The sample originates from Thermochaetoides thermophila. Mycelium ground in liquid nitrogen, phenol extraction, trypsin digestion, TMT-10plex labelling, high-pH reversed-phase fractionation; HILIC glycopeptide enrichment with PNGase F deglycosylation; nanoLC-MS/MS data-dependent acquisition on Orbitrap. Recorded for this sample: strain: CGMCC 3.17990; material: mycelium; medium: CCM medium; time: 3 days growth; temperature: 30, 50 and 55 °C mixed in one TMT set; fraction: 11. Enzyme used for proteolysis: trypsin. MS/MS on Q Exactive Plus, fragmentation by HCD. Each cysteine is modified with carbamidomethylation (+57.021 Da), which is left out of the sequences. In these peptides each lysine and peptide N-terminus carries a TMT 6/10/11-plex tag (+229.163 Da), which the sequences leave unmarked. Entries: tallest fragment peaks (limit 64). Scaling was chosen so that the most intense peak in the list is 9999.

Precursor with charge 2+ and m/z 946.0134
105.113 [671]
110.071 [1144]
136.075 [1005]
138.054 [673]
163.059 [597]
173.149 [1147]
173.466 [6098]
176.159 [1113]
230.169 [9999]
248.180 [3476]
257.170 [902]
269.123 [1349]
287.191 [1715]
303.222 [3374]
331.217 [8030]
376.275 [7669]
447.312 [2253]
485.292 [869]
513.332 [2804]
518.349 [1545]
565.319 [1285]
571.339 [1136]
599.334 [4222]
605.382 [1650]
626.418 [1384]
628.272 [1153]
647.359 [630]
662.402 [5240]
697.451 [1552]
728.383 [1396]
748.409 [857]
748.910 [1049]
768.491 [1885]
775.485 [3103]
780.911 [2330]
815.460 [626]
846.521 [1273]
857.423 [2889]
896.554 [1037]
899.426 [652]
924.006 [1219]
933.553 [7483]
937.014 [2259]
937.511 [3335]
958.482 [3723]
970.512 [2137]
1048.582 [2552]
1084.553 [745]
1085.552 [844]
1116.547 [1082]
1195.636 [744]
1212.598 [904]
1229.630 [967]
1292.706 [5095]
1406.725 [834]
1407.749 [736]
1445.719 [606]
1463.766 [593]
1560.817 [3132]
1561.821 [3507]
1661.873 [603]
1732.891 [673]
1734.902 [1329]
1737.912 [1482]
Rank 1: TPGNPFDSALGSAAK [high, 99%]
Mods: only the fixed ones | Calculated monoisotopic mass: 1890.0253 Da | Mass error: -6.9 ppm | Explained intensity: 65% | Bonds covered: 13 of 14 | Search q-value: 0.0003 | Protein: Translation initiation factor (CTHT_0065560, G0SG98) | Location: 101-115
Annotation: whole tag at 230.169, int PGN at 269.123, a1 at 303.222, b1 at 331.217, y1 at 376.275, y2 at 447.312, b3 at 485.292, y3 at 518.349, a4 at 571.339, b4 at 599.334, y4 at 605.382, int PGNPFD at 628.272, y5 at 662.402, y6 at 775.485, y14^2 at 780.911, y7 at 846.521, y8 at 933.553, p-H2O^2 at 937.014, p-NH3^2 at 937.511, b7 at 958.482, y9 at 1048.582, b9 at 1116.547, b10-NH3 at 1212.598, b10 at 1229.630, y11 at 1292.706, y13 at 1463.766, y14 at 1560.817, y14 isotope at 1561.821